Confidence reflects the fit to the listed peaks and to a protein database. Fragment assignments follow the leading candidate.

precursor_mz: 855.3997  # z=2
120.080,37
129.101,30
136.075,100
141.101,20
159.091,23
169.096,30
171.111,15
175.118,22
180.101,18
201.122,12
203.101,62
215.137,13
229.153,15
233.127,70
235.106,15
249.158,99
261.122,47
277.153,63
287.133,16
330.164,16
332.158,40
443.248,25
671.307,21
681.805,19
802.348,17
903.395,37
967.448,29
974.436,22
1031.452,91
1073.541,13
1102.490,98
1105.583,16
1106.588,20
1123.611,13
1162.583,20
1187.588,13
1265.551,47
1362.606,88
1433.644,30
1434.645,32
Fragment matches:
m/z 120.08: immonium F
m/z 136.08: immonium Y
m/z 141.10: int. AP-CO
m/z 169.10: int. AP
m/z 175.12: y1
m/z 233.13: int. PY-CO
m/z 235.11: int. YA
m/z 249.16: a2
m/z 261.12: int. PY
m/z 277.15: b2
m/z 332.16: int. APY
m/z 671.31: y5
m/z 681.81: y12++
m/z 802.35: y6
m/z 903.40: y7
m/z 974.44: y8
m/z 1031.45: y9
m/z 1102.49: y10
m/z 1265.55: y11
m/z 1362.61: y12
m/z 1433.64: y13
m/z 1434.65: y13 M+1
Assignment: YIAPYAGATMGEYFR
Reliability: near certain, 99%
Other possibilities: -
Modified residues: none; Share of listed intensity explained: 74%; Bond coverage: 10 of 14; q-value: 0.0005

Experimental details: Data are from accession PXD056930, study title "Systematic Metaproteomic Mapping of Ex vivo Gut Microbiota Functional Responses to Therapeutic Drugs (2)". Sample conditions: organism: human gut metagenome; material: feces (ex vivo cultured gut microbiota). The proteins had been digested by trypsin. Instrument: Orbitrap Exploris 480, HCD.